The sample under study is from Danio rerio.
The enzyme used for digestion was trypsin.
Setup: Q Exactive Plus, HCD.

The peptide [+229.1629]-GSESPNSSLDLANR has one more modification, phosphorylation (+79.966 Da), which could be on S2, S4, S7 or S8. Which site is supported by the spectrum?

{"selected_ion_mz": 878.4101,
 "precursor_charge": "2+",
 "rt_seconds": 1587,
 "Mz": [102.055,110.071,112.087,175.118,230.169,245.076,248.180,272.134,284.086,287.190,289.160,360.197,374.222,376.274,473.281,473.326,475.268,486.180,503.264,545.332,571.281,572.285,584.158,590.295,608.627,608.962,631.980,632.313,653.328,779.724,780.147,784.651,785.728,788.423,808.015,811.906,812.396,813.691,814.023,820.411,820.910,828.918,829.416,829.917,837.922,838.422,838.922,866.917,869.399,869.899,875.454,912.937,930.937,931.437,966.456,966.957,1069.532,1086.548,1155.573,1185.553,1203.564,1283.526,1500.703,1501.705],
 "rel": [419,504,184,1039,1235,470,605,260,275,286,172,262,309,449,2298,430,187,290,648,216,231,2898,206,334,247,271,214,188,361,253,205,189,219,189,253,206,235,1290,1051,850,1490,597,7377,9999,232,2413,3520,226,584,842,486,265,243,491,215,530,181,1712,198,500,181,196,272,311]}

A fit to b2 at 374.222 and b3 at 503.264 is obtained with S4 and not with S2. It is S4, and not S7, that fits y8 at 875.454 and y10 at 1086.548. The assignment to S4 agrees with y7 at 788.423, y8 at 875.454 and y10 at 1086.548, while the assignment to S8 does not. The site is S4, and the peptide is written [+229.1629]-GSES[+79.9663]PNSSLDLANR.

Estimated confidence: 99%
Assignments: immonium E at 102.055, immonium R-NH3 at 112.087, y1 at 175.118, whole tag at 230.169, y2-NH3 at 272.134, b1 at 287.190, y2 at 289.160, y3 at 360.197, b2 at 374.222, y4 at 473.281, a3 at 475.268, b3 at 503.264, y5-NH3 at 571.281, b4-H3PO4 at 572.285, y7 at 788.423, precursor-H3PO4++ at 829.416, precursor-H3PO4++ 13C at 829.917, precursor-H2O++ at 869.399, precursor-NH3++ at 869.899, y8 at 875.454, y10 at 1086.548, y11-H3PO4 at 1155.573, b10-H3PO4 at 1185.553, b10 at 1283.526